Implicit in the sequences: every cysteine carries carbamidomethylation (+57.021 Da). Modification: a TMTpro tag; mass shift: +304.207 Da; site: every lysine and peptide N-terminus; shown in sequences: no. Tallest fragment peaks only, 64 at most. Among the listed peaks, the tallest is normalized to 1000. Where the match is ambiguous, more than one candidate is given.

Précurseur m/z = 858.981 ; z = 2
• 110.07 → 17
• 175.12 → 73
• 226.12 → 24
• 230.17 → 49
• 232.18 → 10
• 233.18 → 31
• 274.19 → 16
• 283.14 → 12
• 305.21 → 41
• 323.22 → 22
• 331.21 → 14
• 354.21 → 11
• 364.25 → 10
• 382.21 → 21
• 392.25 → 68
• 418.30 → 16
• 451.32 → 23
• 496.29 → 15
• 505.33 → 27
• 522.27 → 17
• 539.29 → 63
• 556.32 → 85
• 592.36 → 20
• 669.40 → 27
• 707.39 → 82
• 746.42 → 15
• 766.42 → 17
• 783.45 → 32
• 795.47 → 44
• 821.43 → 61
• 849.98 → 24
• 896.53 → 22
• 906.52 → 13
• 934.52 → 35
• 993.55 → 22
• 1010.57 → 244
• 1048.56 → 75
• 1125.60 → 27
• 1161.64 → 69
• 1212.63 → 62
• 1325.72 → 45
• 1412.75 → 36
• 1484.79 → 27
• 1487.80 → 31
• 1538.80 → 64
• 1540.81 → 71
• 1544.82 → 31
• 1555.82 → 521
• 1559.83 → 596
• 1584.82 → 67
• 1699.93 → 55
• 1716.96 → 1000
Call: SLSDNINLPQGVR (confidence 99%)
Monoisotopic mass: 1715.9491 Da | Cleavages seen: 11 of 12 | From protein: Neuronal migration protein doublecortin-like (LOC112540273, A0A9F5MVA3) | Protein positions: 90-102 | Observed mass: 1715.947 Da | Order not shown by the fragments: P9-Q10
Fragment ions:
• 110.07 → 17 unassigned
• 175.12 → 73 y1
• 226.12 → 24 unassigned
• 230.17 → 49 unassigned
• 232.18 → 10 unassigned
• 233.18 → 31 unassigned
• 274.19 → 16 y2
• 283.14 → 12 internal PQG
• 305.21 → 41 cleaved tag
• 323.22 → 22 unassigned
• 331.21 → 14 y3
• 354.21 → 11 unassigned
• 364.25 → 10 a1
• 382.21 → 21 internal PQGV
• 392.25 → 68 b1
• 418.30 → 16 unassigned
• 451.32 → 23 unassigned
• 496.29 → 15 unassigned
• 505.33 → 27 b2
• 522.27 → 17 unassigned
• 539.29 → 63 y5-NH3
• 556.32 → 85 y5
• 592.36 → 20 b3
• 669.40 → 27 y6
• 707.39 → 82 b4
• 746.42 → 15 unassigned
• 766.42 → 17 y7-NH3
• 783.45 → 32 y7
• 795.47 → 44 unassigned
• 821.43 → 61 b5
• 849.98 → 24 precursor-H2O++
• 896.53 → 22 y8
• 906.52 → 13 a6
• 934.52 → 35 b6
• 993.55 → 22 y9-NH3
• 1010.57 → 244 y9
• 1048.56 → 75 b7
• 1125.60 → 27 y10
• 1161.64 → 69 b8
• 1212.63 → 62 y11
• 1325.72 → 45 y12
• 1412.75 → 36 unassigned
• 1484.79 → 27 unassigned
• 1487.80 → 31 unassigned
• 1538.80 → 64 unassigned
• 1540.81 → 71 unassigned
• 1544.82 → 31 unassigned
• 1555.82 → 521 unassigned
• 1559.83 → 596 unassigned
• 1584.82 → 67 unassigned
• 1699.93 → 55 unassigned
• 1716.96 → 1000 precursor

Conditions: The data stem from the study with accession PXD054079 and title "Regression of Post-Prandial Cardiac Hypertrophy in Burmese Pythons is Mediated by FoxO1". Origin (species): Python bivittatus. The sample: material: heart ventricle tissue; mixed: pooled feeding timepoints (TMT multiplex). Enzymatic digestion was performed using trypsin. Which instrument? Q Exactive HF-X. Peaks come from MaxQuant's processed lists, in which most multiply charged fragments are given as 1+.